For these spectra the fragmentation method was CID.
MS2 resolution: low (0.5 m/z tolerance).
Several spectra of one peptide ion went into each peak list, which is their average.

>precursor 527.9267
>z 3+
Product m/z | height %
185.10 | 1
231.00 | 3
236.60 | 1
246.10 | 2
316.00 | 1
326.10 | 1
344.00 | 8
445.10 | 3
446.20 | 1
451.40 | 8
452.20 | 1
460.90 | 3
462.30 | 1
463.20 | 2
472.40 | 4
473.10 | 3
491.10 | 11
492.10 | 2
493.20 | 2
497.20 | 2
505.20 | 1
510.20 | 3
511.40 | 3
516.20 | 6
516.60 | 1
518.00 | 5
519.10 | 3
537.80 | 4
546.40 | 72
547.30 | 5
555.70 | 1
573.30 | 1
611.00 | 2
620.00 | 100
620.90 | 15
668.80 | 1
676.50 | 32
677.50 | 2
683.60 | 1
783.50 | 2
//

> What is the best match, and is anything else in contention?
1. DDLFGNHPLTPEAR (prob. 0.99)

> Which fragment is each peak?
472.40 [y4], 783.50 [y7], 460.90 [y8^2], 518.00 [y9^2], 546.40 [y10^2], 620.00 [y11^2], 676.50 [y12^2], 451.40 [y12^3], 231.00 [b2], 344.00 [b3], 491.10 [b4], 473.10 [b4-H2O], 492.10 [b4 13C]

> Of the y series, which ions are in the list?
y4, y7, y8, y9, y10, y11 and y12.